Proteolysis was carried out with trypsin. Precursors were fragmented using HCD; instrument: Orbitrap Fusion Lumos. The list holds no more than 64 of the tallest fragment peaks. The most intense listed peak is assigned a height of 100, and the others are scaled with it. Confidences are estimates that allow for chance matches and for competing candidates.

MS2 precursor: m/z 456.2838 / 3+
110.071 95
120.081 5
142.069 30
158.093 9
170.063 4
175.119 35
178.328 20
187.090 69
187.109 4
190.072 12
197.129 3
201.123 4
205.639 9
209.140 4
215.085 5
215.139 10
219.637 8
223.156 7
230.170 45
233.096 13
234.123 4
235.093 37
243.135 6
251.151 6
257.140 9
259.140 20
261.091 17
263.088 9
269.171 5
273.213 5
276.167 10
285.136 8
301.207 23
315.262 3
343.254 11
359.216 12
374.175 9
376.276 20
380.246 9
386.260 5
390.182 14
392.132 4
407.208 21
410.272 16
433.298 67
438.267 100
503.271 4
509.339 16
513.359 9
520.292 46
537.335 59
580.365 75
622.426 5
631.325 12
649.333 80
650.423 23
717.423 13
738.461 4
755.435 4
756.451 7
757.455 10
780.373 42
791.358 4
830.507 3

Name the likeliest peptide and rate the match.
(tmt)-AHVLHFGK(tmt) (99%)

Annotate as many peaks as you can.
376.276 y1, 433.298 y2, 580.365 y3, 717.423 y4, 359.216 y4 2+, 830.507 y5, 301.207 b1, 438.267 b2, 219.637 b2 2+, 537.335 b3, 269.171 b3 2+, 650.423 b4, 273.213 a1, 410.272 a2, 509.339 a3, 622.426 a4, 223.156 int(LH-CO), 251.151 int(LH), 257.140 int(HF-CO), 285.136 int(HF), 110.071 H immonium, 120.081 F immonium, 230.170 intact tag

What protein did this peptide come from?
Mini-chromosome maintenance complex-binding protein (MCMBP, Q9BTE3), residues 94 to 101.

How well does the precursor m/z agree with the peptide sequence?
Theoretical m/z 456.2835; mass error +0.6 ppm.

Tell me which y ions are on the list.
y1, y2, y3, y4 and y5.